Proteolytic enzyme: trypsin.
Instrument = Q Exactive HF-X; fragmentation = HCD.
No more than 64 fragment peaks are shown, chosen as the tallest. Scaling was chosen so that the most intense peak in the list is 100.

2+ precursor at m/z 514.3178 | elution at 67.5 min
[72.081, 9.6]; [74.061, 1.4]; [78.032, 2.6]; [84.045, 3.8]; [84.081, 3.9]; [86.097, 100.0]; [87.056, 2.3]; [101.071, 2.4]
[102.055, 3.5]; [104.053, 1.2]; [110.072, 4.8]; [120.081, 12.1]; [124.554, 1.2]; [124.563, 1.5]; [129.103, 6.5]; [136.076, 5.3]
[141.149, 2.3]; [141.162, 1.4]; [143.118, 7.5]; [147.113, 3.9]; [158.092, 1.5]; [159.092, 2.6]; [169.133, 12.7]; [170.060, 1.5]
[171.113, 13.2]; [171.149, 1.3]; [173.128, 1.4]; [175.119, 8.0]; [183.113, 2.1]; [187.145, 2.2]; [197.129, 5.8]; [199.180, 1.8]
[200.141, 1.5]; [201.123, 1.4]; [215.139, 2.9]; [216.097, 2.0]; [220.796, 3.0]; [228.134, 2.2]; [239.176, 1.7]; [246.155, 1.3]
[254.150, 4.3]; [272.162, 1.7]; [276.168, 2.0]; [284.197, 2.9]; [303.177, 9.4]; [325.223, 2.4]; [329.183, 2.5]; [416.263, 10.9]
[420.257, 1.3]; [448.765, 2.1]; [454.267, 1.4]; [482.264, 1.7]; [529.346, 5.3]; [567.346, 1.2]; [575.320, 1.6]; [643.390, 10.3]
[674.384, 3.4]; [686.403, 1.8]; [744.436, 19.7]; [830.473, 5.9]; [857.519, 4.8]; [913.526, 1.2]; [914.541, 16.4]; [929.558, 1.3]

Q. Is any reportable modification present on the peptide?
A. No, none to report.

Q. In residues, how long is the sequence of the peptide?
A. 10 residues.

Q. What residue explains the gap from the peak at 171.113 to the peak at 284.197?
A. The observed gap, 113.084, agrees with the residue mass of leucine or isoleucine (L/I), 113.084.

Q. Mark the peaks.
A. 175.119: y1, 246.155: y2, 303.177: y3, 416.263: y4, 529.346: y5, 643.390: y6, 744.436: y7, 857.519: y8, 914.541: y9, 171.113: b2, 284.197: b3, 158.092: y1-NH3, 420.257: y8-H2O^2, 448.765: y9-H2O^2, 482.264: b5-NH3, 143.118: a2, 187.145: internal LT-CO, 197.129: internal LT-H2O, 200.141: internal NL-CO, 215.139: internal LT, 216.097: internal TN, 228.134: internal NL, 254.150: internal GLT-H2O, 272.162: internal GLT, 329.183: internal LTN, 74.061: immonium T, 86.097: immonium L/I, 87.056: immonium N

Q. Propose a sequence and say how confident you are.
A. {"IGLTNLLGAR": 0.99}

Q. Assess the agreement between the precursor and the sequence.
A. Error +2.4 ppm vs. calculated m/z 514.3166.

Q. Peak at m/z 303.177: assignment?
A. The peak at m/z 303.177 is y3: the last 3 residues (GAR), charge 1+.

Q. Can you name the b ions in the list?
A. b2 and b3.